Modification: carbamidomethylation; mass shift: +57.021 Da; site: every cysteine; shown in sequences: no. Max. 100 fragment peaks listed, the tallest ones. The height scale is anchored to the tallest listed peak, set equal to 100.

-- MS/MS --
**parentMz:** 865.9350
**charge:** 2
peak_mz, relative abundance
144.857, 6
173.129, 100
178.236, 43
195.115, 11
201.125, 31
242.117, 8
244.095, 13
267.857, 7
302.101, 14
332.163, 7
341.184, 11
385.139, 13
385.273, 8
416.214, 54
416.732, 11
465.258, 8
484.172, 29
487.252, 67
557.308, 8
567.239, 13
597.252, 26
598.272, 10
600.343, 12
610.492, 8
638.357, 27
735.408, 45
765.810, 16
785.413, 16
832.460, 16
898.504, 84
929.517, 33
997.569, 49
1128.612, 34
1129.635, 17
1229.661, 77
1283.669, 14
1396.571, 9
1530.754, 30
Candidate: TVDDATMVLNAIAGPDK
Estimated confidence: high, 99%
Chemical formula: C73H123N19O27S; Monoisotopic mass: 1729.8557 Da; Mass error: -0.1 ppm; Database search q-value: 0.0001
Interpreted peaks: a2 (173.129), b2 (201.125), DDA internal (302.101), TMV internal (332.163), y3-H2O (341.184), y4 (416.214), y5 (487.252), y6 (600.343), y8 (785.413), y9 (898.504), y10 (997.569), y11 (1128.612), y12 (1229.661), y13-NH3 (1283.669), y15 (1530.754)

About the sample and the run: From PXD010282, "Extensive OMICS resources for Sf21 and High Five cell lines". The study's record names Spodoptera frugiperda and Trichoplusia ni. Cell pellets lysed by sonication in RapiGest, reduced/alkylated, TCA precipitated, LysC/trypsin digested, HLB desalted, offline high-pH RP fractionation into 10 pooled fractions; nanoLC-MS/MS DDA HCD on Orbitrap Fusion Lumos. Proteins were proteolysed with trypsin. Fragment peaks have been charge-reduced to 1+ wherever their charge could be determined.